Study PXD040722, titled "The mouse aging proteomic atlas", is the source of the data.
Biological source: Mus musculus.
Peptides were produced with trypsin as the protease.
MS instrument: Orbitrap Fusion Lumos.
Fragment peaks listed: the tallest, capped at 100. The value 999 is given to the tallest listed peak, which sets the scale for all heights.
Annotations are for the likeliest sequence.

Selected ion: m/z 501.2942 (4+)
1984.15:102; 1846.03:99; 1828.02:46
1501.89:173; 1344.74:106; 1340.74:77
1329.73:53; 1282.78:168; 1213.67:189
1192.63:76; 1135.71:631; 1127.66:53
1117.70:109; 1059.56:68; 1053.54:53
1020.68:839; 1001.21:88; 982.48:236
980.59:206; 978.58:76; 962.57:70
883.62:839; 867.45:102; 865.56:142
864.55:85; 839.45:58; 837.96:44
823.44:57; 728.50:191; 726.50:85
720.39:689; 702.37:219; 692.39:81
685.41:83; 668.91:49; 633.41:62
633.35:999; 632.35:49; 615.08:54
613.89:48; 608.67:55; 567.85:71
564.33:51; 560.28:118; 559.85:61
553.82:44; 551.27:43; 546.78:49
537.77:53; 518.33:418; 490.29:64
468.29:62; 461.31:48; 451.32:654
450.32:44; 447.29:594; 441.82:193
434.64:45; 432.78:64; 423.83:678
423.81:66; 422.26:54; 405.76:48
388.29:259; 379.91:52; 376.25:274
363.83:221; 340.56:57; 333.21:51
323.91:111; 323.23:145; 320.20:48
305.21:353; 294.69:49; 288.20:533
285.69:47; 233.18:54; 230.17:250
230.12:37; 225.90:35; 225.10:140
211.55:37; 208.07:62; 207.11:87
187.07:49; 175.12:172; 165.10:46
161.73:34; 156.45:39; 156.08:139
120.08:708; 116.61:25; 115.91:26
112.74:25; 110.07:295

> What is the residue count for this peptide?
The peptide is 10 residues long.

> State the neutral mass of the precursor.
Using (m/z − 1.00728) × 4, the mass is 2001.148 Da.

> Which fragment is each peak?
451.32 y1; 883.62 y2; 1020.68 y3; 1135.71 y4; 1282.78 y5; 685.41 y6^2; 376.25 b1; 447.29 b2; 518.33 b3; 633.35 b4; 720.39 b5; 867.45 b6; 982.48 b7; 560.28 b8^2; 1117.70 y4-H2O; 559.85 y4-NH3^2; 702.37 b5-H2O; 551.27 b8-H2O^2; 692.39 a5; 839.45 a6; 187.07 AD internal; 110.07 Imm-H; 120.08 Imm-F; 305.21 cleaved tag

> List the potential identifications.
[+304.2071]-AAADSFDHK[+304.2071]K[+304.2071]
Certainty: very strong, 99%
Next best: none in contention

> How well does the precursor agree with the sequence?
Using the theoretical m/z of 501.2939, one obtains an error of +0.6 ppm.

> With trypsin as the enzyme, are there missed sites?
Total missed: 1 (after K9).

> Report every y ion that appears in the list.
y1, y2, y3, y4, y5 and y6.

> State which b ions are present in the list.
b1, b2, b3, b4, b5, b6, b7 and b8.